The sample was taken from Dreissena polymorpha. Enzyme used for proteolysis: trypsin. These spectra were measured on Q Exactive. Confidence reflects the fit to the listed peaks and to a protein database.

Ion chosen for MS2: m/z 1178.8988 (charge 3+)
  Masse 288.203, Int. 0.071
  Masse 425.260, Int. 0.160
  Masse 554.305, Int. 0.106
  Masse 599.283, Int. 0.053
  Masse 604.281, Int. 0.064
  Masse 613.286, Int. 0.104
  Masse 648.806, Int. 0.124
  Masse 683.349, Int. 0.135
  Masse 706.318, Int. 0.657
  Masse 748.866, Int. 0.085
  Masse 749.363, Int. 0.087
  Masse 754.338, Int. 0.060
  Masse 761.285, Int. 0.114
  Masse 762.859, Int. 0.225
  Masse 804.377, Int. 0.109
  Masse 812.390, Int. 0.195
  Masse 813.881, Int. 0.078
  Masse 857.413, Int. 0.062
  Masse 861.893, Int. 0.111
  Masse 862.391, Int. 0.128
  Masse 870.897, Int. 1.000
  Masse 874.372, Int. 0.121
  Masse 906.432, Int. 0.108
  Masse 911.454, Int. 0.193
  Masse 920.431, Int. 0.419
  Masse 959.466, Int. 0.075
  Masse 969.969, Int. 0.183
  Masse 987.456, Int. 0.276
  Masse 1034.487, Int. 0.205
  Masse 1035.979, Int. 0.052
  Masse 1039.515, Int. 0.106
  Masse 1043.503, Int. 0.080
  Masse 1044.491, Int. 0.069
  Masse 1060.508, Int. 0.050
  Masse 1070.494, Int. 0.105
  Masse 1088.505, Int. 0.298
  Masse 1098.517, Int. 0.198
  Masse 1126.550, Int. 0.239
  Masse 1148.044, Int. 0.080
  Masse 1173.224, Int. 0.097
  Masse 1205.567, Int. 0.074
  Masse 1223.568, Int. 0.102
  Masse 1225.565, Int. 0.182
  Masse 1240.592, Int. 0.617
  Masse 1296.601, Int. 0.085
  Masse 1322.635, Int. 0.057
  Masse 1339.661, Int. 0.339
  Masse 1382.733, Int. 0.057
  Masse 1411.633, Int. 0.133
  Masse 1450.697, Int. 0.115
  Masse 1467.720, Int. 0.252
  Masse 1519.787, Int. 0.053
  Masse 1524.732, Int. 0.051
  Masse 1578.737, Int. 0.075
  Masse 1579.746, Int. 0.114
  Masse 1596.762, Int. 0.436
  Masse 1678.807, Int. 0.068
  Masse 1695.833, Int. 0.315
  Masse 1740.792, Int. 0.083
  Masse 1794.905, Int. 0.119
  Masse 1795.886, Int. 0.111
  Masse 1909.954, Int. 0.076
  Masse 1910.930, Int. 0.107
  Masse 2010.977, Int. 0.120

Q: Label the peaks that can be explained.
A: 288.203 y2 | 425.260 y3 | 554.305 y4 | 683.349 y5 | 812.390 y6 | 911.454 y7 | 1039.515 y8 | 1126.550 y9 | 1240.592 y10 | 1339.661 y11 | 1467.720 y12 | 1596.762 y13 | 1695.833 y14 | 1794.905 y15 | 2010.977 y17 | 761.285 b6 | 874.372 b7 | 987.456 b8 | 1088.505 b9 | 1225.565 b10 | 613.286 b10(2+) | 1296.601 b11 | 648.806 b11(2+) | 1411.633 b12 | 706.318 b12(2+) | 762.859 b13(2+) | 1740.792 b15 | 870.897 b15(2+) | 920.431 b16(2+) | 969.969 b17(2+) | 1034.487 b18(2+) | 1098.517 b19(2+) | 1148.044 b20(2+) | 1223.568 y10-NH3 | 1322.635 y11-NH3 | 1450.697 y12-NH3 | 1579.746 y13-NH3 | 1678.807 y14-NH3 | 1070.494 b9-H2O | 604.281 b10-H2O(2+) | 804.377 b14-H2O(2+) | 861.893 b15-H2O(2+) | 862.391 b15-NH3(2+) | 959.466 a8 | 1060.508 a9 | 1173.224 prec-NH3(3+)

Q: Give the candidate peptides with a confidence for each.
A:
1. RGEEC[Carbamidomethyl]ELLTHADITDVVEQVNSQVEEEHLR (99%)

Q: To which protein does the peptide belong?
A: Ras GTPase-activating-like protein IQGAP1 (DPMN_106592, A0A9D4K591), residues 631 to 660.

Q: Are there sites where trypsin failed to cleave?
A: Missed cleavage count: 1; located after R1.

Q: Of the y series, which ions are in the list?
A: y2, y3, y4, y5, y6, y7, y8, y9, y10, y11, y12, y13, y14, y15 and y17.

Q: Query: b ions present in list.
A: b6, b7, b8, b9, b10, b11, b12, b13, b15, b16, b17, b18, b19 and b20.